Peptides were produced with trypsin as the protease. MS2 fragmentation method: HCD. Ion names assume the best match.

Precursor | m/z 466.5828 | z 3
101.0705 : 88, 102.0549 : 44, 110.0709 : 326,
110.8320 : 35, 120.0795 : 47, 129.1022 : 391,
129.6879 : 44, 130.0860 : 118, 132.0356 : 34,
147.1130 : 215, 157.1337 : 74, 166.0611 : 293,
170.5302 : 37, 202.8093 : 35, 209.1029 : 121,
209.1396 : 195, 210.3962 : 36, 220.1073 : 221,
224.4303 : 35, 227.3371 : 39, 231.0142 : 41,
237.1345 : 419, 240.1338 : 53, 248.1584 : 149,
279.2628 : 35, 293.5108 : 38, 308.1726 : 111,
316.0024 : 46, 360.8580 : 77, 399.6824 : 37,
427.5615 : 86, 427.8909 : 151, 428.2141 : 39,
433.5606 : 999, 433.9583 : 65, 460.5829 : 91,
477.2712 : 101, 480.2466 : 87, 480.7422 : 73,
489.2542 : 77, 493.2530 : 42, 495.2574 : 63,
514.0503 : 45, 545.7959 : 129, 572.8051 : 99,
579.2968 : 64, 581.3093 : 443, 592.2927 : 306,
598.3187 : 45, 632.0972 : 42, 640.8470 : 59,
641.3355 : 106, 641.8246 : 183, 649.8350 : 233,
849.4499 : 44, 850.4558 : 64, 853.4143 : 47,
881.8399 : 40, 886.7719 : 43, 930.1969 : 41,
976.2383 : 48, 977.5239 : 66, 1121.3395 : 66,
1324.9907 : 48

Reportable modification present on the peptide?
No modification to report.

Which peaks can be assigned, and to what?
y1 +K = 147.1130, y2 +T = 248.1584, y4 +TQ = 477.2712, y5 +D = 592.2927, y8²⁺ +QEK = 489.2542, y9²⁺ +L = 545.7959, y10²⁺ +A = 581.3093, y11²⁺ +H = 649.8350, y11³⁺ = 433.5606, b2 +VH = 237.1345, b3 +A = 308.1726, y1-H2O = 129.1022, y1-NH3 = 130.0860, y8-H2O²⁺ = 480.2466, y8-NH3²⁺ = 480.7422, y10-NH3²⁺ = 572.8051, y11-NH3²⁺ = 641.3355, a2 = 209.1396, prec-H2O³⁺ = 460.5829, int HA = 209.1029, imm Q = 101.0705, imm E = 102.0549, imm H = 110.0709

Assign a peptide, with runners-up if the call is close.
VHALQEKDTQTK - confident